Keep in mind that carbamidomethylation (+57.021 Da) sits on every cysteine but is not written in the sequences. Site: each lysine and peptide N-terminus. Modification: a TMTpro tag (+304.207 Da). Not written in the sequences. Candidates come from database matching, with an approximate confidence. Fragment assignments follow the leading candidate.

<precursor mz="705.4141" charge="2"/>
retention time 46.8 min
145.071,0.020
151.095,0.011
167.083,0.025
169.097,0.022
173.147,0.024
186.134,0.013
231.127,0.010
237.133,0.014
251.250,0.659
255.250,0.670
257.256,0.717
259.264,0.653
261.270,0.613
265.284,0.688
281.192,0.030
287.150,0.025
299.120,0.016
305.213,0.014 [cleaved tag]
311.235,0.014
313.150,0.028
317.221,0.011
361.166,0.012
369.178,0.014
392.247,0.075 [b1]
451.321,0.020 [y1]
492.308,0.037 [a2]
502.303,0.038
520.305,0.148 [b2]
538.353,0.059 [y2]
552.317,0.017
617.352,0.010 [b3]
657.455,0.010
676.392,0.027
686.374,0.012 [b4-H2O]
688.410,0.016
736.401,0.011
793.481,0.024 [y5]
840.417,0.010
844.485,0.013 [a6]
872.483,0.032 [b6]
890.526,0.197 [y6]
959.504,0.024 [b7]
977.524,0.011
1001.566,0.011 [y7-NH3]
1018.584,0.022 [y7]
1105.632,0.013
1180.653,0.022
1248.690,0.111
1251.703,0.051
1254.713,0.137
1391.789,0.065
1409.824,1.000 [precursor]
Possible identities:
- SQPSPASK, fairly high, 90%
Mods: only the fixed ones; Calculated mass: 1408.8171 Da; Explained intensity: 26%; Cleavages seen: 5 of 7; Measured neutral mass: 1408.814 Da; Residues the ladder does not order: S4-A6

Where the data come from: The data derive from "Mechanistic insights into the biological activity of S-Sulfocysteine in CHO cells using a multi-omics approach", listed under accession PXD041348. Species: Cricetulus griseus. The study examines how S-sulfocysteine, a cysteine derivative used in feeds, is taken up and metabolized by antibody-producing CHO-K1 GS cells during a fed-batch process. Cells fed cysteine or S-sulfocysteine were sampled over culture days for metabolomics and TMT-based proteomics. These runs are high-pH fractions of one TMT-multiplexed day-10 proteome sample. Experimental condition: run type: fraction series; strain: CHO-K1 GS; material: cells; extract: tryptic peptides, high pH reversed-phase fraction; fraction: fraction 3. Proteins were proteolysed with trypsin. Spectra from timsTOF Pro.